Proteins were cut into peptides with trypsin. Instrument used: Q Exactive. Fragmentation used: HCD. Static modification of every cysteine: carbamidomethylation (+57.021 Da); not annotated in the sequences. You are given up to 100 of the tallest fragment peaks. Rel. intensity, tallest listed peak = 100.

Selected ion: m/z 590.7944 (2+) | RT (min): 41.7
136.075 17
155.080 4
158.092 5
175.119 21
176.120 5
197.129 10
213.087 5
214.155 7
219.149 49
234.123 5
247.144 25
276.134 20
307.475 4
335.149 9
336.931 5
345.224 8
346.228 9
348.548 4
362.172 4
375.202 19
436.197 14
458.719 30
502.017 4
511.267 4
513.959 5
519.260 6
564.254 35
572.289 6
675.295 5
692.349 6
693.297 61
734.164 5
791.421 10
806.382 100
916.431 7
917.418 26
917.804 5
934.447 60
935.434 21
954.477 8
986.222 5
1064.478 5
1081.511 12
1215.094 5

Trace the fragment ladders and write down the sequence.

The 2+ precursor ion, m/z 590.7944, has neutral mass 1179.574 Da.

y series, C-terminal end first, starting from the mass of water plus a proton (19.018):
y1 175.119: +156.101 = R
y2 335.149: +160.030 = C(+57.02)
y3 436.197: +101.048 = T
y4 564.254: +128.057 = Q
y5 693.297: +129.043 = E
y6 806.382: +113.085 = L/I
y7 934.447: +128.065 = Q
y8 1081.511: +147.064 = F
Last y -> MH+ (whole peptide): 99.07 = V

b series read N-terminus first; origin at a proton (1.007):
b2 247.144: +246.137 = a gap (could be F + V, in either order)
b3 375.202: +128.058 = Q

Peptide: VFQLEQTCR | calculated mass: 1179.571 Da. The ladders do not distinguish L from I.

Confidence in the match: 99%
Peaks accounted for: {"175.12": "y1", "335.15": "y2", "436.20": "y3", "564.25": "y4", "693.30": "y5", "806.38": "y6", "934.45": "y7", "1081.51": "y8", "247.14": "b2", "375.20": "b3", "158.09": "y1-NH3", "916.43": "y7-H2O", "917.42": "y7-NH3", "458.72": "y7-H2O^2+", "1064.48": "y8-NH3", "219.15": "a2", "276.13": "int. FQ"}